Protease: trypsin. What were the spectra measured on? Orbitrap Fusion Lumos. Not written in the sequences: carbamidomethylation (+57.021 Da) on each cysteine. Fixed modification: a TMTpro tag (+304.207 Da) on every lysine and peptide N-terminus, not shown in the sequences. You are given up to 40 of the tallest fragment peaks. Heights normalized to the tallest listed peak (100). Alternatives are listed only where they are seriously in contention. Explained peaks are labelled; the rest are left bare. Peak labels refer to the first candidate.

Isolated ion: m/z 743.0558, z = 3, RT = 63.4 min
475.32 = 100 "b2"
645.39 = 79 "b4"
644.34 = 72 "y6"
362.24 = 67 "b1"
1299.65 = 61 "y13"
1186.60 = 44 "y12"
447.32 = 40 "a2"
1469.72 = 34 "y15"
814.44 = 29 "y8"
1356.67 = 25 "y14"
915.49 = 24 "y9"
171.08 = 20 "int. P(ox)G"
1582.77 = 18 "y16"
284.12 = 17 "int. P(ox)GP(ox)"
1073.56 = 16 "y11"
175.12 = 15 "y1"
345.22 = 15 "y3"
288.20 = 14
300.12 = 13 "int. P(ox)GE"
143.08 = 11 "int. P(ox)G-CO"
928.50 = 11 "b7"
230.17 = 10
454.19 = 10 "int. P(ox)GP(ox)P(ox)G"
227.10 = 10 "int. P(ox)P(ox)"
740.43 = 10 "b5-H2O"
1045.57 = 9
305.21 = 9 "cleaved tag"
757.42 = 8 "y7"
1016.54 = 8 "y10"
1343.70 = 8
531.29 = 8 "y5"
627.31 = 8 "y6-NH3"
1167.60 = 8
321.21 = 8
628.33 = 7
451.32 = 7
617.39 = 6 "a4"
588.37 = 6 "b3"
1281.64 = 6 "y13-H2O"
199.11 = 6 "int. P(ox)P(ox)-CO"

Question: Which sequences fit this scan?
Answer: GIP(ox)GP(ox)P(ox)GP(ox)P(ox)GTTGLP(ox)GELGR
Assignment confidence: strong, 90%

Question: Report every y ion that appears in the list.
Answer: y1, y3, y5, y6, y7, y8, y9, y10, y11, y12, y13, y14, y15 and y16.